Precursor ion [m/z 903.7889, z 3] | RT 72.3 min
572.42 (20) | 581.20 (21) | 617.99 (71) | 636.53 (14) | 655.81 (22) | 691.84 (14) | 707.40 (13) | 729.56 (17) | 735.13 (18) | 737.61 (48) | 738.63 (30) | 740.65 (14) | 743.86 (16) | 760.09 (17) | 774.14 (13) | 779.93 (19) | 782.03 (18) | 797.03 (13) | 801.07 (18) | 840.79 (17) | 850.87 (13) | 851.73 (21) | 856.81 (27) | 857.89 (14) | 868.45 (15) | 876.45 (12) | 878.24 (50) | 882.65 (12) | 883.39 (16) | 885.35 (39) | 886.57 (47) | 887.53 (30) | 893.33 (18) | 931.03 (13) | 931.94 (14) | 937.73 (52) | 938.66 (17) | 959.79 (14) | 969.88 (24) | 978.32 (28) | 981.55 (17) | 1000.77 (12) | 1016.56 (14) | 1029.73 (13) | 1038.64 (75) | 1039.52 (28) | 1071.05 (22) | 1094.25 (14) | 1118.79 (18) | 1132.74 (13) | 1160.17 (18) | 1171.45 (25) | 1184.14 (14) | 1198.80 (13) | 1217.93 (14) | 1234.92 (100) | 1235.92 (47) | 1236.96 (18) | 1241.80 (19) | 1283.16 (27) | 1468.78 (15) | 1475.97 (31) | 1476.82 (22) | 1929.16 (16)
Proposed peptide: LVLNMAENLDQSM(ox)PVTSITNEVFK - 0.90
Theoretical neutral mass: 2708.3401 Da
Precursor error: +1.8 ppm
Share of listed intensity explained: 50%
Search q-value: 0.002
Source protein: Cytokine-like nuclear factor N-PAC (Ndf, Q8T079)
Location: 558-581
Organism: Drosophila melanogaster
Observed mass: 2708.345 Da
Order not shown by the fragments: L1-N8, D10-Q11, P14-V15, N20-K24
Marked peaks:
| m/z | ion |
|---|---|
| 1234.92 | y11 |
| 1038.64 | y9 |
| 617.99 | y11(2+) |
| 937.73 | y8 |
| 878.24 | b16-H2O(2+) |
| 737.61 | y6 |
| 1235.92 | y11+i |
| 885.35 | b8 |
| 1475.97 | b13 |
| 1039.52 | y9+i |
| 978.32 | b18-H2O(2+) |
| 856.81 | y15(2+) |
| 1476.82 | b13+i |
| 1241.80 | b11 |
| 735.13 | y13(2+) |
| 938.66 | y8+i |
| 729.56 | b13-H2O(2+) |
| 1468.78 | y13 |
| 636.53 | y5 |
| 1217.93 | y11-NH3 |
| 691.84 | y12(2+) |
| 850.87 | y7 |

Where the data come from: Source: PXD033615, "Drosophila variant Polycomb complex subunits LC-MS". Sampled organism(s): Drosophila melanogaster. Protease for the digest: trypsin. Which fragmentation method? CID. Low-resolution MS/MS; allow 0.5 m/z on fragment masses.